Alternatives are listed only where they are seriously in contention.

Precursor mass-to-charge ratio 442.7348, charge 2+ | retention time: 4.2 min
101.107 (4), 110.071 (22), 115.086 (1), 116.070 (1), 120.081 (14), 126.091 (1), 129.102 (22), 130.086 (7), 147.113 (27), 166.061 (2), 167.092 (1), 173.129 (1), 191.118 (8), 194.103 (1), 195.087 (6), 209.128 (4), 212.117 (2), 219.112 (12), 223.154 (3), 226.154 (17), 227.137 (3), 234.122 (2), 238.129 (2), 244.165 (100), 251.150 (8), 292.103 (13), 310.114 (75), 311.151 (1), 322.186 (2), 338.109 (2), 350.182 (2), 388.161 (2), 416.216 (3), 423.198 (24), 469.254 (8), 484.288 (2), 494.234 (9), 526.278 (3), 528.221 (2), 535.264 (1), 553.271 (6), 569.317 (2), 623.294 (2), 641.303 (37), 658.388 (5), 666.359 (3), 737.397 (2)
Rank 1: FAIHGDPK (confidence 0.99)
Modifications: none; Chemical formula: C41H61N11O11; Monoisotopic mass: 883.4552 Da; Precursor error: -0.2 ppm; Explained intensity: 88%; Cleavages seen: 7 of 7; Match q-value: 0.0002; Order taken from the database: none
Peak assignments:
y2+: 244.165
int(HGD): 310.114
b6+: 641.303
y1+: 147.113
int(IHGD): 423.198
y1-H2O+: 129.102
immonium H: 110.071
y2-H2O+: 226.154
immonium F: 120.081
b2+: 219.112
int(IH): 251.150
a2+: 191.118
b4+: 469.254
y1-NH3+: 130.086
int(HG): 195.087
y5+: 553.271
immonium K: 101.107
int(IH-CO): 223.154
b5+: 526.278
y4+: 416.216
y2-NH3+: 227.137
y6+: 666.359
y7+: 737.397
int(AIH): 322.186
b6-H2O+: 623.294
int(HG-CO): 167.092
y5-H2O+: 535.264

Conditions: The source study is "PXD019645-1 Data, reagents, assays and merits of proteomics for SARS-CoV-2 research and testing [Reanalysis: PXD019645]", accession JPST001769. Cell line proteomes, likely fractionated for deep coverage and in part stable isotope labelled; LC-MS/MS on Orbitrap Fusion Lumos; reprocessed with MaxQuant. The protein sample was treated with trypsin for digestion. The data come from Orbitrap Fusion Lumos.